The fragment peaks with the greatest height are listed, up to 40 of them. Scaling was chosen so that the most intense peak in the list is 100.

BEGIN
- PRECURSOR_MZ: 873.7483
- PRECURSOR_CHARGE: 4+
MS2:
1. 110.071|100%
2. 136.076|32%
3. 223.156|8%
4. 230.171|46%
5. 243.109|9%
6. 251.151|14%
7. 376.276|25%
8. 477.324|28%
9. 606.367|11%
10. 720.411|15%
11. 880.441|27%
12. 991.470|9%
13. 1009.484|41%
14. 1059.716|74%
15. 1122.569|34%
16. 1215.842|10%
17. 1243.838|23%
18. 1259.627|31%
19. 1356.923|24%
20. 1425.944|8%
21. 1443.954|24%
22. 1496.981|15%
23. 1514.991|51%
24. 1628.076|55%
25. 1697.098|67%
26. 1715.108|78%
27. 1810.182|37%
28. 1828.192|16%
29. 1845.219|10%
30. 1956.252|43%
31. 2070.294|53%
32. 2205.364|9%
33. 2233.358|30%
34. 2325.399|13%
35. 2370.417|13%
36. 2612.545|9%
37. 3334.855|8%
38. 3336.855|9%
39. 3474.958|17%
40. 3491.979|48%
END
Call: [+229.1629]-K[+229.1629]K[+229.1629]DALLSALSIQNYHLEC[+57.0215]NETK[+229.1629], confident, 99%
Mods: a TMT 6/10/11-plex tag on the N-terminus, a TMT 6/10/11-plex tag on K1, a TMT 6/10/11-plex tag on K2, carbamidomethylation on C18 and a TMT 6/10/11-plex tag on K22
Molecular formula: C143[13C]16H263N35[15N]4O45S
Theoretical neutral mass: 3490.9629 Da
Mass error: +0.3 ppm
Matched intensity: 95%
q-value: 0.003
Fragment assignments: H immonium (110.071), Y immonium (136.076), internal HL-CO (223.156), cleaved tag (230.171), internal QN (243.109), internal HL (251.151), y1 (376.276), y2 (477.324), y3 (606.367), y4 (720.411), y5 (880.441), y6-H2O (991.470), y6 (1009.484), b3 (1059.716), y7 (1122.569), a5 (1215.842), b5 (1243.838), y8 (1259.627), b6 (1356.923), b7-H2O (1425.944), b7 (1443.954), b8-H2O (1496.981), b8 (1514.991), b9 (1628.076), b10-H2O (1697.098), b10 (1715.108), b11-H2O (1810.182), b11 (1828.192), b12 (1956.252), b13 (2070.294), a14 (2205.364), b14 (2233.358), b15 (2370.417), b17 (2612.545), prec (3491.979)

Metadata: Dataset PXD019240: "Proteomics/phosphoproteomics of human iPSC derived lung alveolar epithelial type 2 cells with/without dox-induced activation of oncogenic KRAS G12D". Sample origin: Homo sapiens. Experimental condition: strain: iPSC line with NKX2-1 GFP and SFTPC tdTomato reporters; material: iPSC-derived alveolar epithelial type 2 cells; genotype: doxycycline-inducible KRAS G12D in AAVS1; extract: whole proteome; tmt mix: doxycycline vs vehicle. The digestion used trypsin. Acquisition instrument: Q Exactive HF-X. Processing: isotope clusters collapsed and converted to charge 1; other peaks left as measured.